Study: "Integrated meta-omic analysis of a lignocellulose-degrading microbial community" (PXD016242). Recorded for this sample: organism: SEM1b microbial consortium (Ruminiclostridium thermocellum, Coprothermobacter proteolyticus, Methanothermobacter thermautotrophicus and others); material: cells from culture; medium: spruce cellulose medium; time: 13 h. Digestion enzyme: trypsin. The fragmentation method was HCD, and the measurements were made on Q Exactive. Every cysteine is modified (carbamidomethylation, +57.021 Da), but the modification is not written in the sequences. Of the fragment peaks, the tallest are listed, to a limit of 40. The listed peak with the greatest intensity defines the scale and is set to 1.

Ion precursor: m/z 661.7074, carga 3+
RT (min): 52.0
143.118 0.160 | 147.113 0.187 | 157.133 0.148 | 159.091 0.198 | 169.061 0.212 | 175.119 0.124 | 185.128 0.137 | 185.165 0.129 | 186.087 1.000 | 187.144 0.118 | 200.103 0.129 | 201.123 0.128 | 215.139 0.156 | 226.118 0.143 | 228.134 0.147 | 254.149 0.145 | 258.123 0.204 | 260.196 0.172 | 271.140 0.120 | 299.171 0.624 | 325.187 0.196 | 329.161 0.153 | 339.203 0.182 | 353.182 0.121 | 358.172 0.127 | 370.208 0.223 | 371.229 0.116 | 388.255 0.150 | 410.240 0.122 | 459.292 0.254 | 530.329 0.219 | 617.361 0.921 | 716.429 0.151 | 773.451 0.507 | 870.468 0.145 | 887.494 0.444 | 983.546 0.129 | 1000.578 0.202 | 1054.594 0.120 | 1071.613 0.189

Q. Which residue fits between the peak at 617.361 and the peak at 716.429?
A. The separation is 99.068, consistent with valine (V) at residue mass 99.068.

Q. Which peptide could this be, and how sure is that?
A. ANLAWAATLALNGVSAAQLK
Est. probability: 99%

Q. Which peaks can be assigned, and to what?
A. 186.087 (b2), 617.361 (y6), 299.171 (b3), 773.451 (y8), 887.494 (y9), 459.292 (y4), 370.208 (b4), 530.329 (y5), 169.061 (b2-17), 258.123 (int(AW)), 1000.578 (y10), 159.091 (immonium W), 1071.613 (y11), 147.113 (y1), 260.196 (y2), 215.139 (int(TL)), 329.161 (int(AWA)), 716.429 (y7), 388.255 (y3), 157.133 (int(LA-28)), 228.134 (int(NL)), 870.468 (y9-17), 185.128 (int(LA)), 200.103 (int(AQ)), 358.172 (int(NGVS)), 353.182 (b4-17), 1054.594 (y11-17), 271.140 (int(NGV)), 187.144 (int(TL-28)), 371.229 (y3-17)

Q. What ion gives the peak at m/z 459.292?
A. m/z 459.292 = y4; the last 4 residues (AQLK), charge 1+.

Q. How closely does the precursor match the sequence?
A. Since the calculated m/z is 661.7056, the error works out to +2.8 ppm.

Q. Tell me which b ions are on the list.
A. b2, b3 and b4.

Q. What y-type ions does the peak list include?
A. y1, y2, y3, y4, y5, y6, y7, y8, y9, y10 and y11.